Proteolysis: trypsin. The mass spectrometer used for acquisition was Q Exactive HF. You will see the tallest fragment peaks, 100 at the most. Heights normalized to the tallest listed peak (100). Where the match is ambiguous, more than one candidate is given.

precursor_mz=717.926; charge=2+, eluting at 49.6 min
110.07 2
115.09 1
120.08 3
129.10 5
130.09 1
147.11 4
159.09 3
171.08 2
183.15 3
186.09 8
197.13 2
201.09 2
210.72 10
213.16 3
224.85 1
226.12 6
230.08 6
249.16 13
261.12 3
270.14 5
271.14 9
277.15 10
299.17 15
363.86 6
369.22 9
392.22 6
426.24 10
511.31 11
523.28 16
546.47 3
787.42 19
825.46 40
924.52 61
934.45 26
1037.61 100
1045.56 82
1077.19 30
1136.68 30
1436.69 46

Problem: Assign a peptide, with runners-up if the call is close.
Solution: GQLVLVQITNPPR
Probability correct: 99%

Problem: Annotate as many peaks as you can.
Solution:
b2: 186.09
internal-LV: 213.16
b3: 299.17
y3: 369.22
y7: 825.46
y8: 924.52
y9: 1037.61
y10: 1136.68

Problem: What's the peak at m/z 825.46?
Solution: The signal at m/z 825.46 is annotated y7: the last 7 residues (QITNPPR), charge 1+.

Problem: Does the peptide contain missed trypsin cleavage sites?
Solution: There are none.